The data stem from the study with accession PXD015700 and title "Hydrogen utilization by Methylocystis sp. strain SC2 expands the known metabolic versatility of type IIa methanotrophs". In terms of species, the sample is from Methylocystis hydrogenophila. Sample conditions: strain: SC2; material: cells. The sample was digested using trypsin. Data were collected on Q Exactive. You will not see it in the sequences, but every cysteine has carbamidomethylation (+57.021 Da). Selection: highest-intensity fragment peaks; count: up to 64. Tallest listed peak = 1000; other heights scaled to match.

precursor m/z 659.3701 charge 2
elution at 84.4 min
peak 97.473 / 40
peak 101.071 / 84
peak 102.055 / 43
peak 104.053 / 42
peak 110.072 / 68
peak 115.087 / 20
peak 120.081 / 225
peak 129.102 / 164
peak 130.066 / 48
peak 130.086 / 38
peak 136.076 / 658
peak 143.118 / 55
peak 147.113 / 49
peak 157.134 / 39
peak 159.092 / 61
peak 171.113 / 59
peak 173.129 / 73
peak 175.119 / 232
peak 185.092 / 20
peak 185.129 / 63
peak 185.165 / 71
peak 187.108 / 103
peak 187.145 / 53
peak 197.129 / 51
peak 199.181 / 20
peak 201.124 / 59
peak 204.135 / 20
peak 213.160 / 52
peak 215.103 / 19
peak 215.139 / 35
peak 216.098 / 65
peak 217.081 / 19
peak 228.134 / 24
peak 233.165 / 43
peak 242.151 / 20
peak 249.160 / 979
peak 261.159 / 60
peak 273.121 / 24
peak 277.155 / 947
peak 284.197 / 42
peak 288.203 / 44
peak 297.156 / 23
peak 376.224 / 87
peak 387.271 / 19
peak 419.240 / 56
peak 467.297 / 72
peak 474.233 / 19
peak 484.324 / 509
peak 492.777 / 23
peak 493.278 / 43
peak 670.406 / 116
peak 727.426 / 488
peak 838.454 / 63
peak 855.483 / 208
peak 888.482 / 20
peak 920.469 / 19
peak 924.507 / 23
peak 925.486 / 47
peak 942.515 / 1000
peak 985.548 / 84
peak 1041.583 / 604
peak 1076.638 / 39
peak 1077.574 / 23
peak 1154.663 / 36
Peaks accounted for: 175.119 [y1 +R], 288.203 [y2 +L], 387.271 [y3 +V], 484.324 [y4 +P], 670.406 [y5 +W], 727.426 [y6 +G], 855.483 [y7 +Q], 942.515 [y8 +S], 1041.583 [y9 +V], 1154.663 [y10 +L], 277.155 [b2 +YL], 376.224 [b3 +V], 467.297 [y4-NH3], 838.454 [y7-NH3], 924.507 [y8-H2O], 925.486 [y8-NH3], 249.160 [a2], 185.165 [int LV-CO], 187.108 [int VS], 197.129 [int PV], 213.160 [int LV], 216.098 [int SQ], 273.121 [int SQG], 101.071 [Imm-Q], 136.076 [Imm-Y], 159.092 [Imm-W]
Peptide call: YLVSQGWPVLR, probability 99%
Theoretical neutral mass: 1316.7241 Da
Precursor error: +1.2 ppm
Intensity explained: 79%
Cleavages seen: 10 of 10
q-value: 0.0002
Observed mass: 1316.726 Da